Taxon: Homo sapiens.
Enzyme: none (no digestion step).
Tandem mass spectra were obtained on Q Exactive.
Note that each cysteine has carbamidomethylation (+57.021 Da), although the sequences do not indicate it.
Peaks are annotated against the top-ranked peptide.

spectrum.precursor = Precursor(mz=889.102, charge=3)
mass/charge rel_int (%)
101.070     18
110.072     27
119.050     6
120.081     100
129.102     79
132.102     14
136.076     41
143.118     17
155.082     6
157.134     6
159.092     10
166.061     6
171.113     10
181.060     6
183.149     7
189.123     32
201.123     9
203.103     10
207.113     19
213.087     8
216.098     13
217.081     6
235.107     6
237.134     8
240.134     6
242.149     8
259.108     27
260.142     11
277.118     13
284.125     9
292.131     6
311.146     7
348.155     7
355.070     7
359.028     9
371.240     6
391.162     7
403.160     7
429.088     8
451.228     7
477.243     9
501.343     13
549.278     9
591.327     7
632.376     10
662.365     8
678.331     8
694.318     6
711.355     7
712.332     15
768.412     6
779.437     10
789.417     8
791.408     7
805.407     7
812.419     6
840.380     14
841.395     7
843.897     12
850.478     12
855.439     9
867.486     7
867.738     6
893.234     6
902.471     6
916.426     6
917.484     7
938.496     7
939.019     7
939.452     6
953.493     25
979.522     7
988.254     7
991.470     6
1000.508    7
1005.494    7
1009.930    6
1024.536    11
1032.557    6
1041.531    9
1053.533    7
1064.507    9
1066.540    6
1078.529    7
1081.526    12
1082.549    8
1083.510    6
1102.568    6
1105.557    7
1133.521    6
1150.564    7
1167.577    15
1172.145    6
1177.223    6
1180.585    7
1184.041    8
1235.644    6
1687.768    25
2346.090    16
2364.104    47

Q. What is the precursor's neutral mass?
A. (m/z − 1.00728) × 3 = 2664.284 Da.

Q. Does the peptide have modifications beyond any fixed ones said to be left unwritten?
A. Yes: acetylation on the N-terminus.

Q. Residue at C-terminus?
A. Leucine or isoleucine, L/I.

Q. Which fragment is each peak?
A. 132.102 [y1], 189.123 [y2], 501.343 [y5], 632.376 [y6], 779.437 [y7], 850.478 [y8], 979.522 [y9], 277.118 [b2], 712.332 [b6], 840.380 [b7], 477.243 [b8^2], 1081.526 [b9], 843.897 [b14^2], 2364.104 [b20], 171.113 [y2-H2O], 259.108 [b2-H2O], 403.160 [b4-H2O], 694.318 [b6-H2O], 348.155 [b6-NH3^2], 1064.507 [b9-NH3], 1150.564 [b10-H2O], 2346.090 [b20-H2O], 1053.533 [a9], 242.149 [int. AIG], 292.131 [int. FSG], 391.162 [int. ENF], 101.070 [immonium Q], 120.081 [immonium F], 136.076 [immonium Y]

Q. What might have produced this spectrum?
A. (ac)-SFSGKYQLQSQENFEAFMKAIGL
Reliability: 0.99